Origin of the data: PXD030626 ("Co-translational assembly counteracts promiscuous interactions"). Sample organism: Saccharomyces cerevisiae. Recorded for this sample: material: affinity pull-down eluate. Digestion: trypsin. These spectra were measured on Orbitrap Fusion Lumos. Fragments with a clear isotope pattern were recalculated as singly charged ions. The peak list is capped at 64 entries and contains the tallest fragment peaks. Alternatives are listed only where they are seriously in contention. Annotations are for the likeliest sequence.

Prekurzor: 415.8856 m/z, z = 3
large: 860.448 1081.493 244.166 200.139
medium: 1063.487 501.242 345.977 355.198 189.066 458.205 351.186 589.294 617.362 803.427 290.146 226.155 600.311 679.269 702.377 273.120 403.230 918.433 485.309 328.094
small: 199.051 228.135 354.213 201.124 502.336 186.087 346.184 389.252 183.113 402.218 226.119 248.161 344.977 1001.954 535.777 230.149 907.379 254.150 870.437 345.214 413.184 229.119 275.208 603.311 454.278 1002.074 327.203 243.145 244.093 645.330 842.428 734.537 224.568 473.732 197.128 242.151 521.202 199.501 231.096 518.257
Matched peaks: y2 = 275.208; y3 = 389.252; y4 = 502.336; y5 = 617.362; y7 = 803.427; y7²⁺ = 402.218; y8 = 860.448; b3 = 273.120; y4-NH3 = 485.309; y10-NH3²⁺ = 535.777; IGG internal = 228.135; GGE internal = 244.093
Suggested sequence: SANIGGEDLNKK
How sure: 99%
Modifications: none
Elemental formula: C51H88N16O20
Theoretical neutral mass: 1244.6361 Da
Share of listed intensity explained: 23%
Bond coverage: 7 of 11
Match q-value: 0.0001
Taxon: Saccharomyces cerevisiae
Order not fixed by the main ion series: S1-N3, G6-E7